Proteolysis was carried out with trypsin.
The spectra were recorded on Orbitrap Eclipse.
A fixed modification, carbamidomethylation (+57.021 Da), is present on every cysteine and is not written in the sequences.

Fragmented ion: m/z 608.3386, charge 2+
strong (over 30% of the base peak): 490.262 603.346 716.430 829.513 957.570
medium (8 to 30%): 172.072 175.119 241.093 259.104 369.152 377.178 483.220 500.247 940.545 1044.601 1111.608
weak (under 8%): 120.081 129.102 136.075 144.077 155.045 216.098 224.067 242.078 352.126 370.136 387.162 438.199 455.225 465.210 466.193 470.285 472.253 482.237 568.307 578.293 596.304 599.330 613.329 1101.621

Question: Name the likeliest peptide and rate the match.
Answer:
- NGSQLLILSDR | 99%

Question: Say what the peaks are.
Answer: 144.077 (a2); 155.045 (b2-NH3); 172.072 (b2); 175.119 (y1); 216.098 (internal-SQ); 241.093 (b3-H2O); 242.078 (b3-NH3); 259.104 (b3); 369.152 (b4-H2O); 370.136 (b4-NH3); 377.178 (y3); 387.162 (b4); 470.285 (y8-H2O^2); 472.253 (y4-H2O); 482.237 (b5-H2O); 483.220 (b5-NH3); 490.262 (y4); 500.247 (b5); 596.304 (b6-NH3); 599.330 (parent-H2O^2); 603.346 (y5); 613.329 (b6); 716.430 (y6); 829.513 (y7); 940.545 (y8-NH3); 957.570 (y8); 1044.601 (y9); 1101.621 (y10)

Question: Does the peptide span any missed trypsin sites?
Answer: There are none.

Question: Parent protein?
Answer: glutamate synthase (ferredoxin) (KIW84_032656, A0A9D4XTP6, Pisum sativum), residues 699 to 709.